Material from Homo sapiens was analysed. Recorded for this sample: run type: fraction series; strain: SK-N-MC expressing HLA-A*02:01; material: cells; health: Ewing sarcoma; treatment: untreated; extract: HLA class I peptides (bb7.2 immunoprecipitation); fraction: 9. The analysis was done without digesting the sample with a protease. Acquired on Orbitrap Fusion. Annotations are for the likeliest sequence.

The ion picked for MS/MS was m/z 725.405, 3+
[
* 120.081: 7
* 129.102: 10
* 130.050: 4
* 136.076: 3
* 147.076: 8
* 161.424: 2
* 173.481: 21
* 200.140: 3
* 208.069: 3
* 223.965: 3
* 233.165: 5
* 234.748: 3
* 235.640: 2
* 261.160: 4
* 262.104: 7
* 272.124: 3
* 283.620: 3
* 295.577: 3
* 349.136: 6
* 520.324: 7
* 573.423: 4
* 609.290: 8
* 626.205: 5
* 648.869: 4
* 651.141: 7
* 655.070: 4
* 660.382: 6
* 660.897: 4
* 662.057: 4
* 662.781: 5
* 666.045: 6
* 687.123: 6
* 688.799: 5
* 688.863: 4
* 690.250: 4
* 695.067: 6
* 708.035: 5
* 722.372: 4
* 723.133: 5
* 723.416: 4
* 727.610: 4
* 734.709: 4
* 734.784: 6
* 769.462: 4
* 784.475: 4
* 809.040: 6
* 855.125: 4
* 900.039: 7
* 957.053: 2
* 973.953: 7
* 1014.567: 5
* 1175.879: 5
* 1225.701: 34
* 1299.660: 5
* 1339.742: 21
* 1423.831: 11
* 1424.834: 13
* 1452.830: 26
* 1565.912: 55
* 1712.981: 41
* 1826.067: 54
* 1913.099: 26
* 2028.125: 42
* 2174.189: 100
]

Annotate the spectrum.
{"2174.189": "precursor", "1565.912": "b(14)", "1826.067": "b(16)", "2028.125": "b(18)", "1712.981": "b(15)", "1225.701": "b(11)", "1913.099": "b(17)", "1452.830": "b(13)", "1339.742": "b(12)", "1424.834": "a(13)", "147.076": "y(1)", "609.290": "y(5)", "120.081": "b(2)-NH3++", "262.104": "y(2)", "520.324": "b(9)++", "349.136": "y(3)", "233.165": "int. IF-CO", "1014.567": "b(18)++", "261.160": "int. IF", "722.372": "y(6)", "130.050": "y(1)-NH3", "957.053": "b(17)++"}

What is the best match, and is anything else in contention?
VRRQATTIIADNIIFLSDQ - high

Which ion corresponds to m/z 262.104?
m/z 262.104 = y(2); the last 2 residues (DQ), charge 1+.

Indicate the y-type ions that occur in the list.
y1, y2, y3, y5 and y6.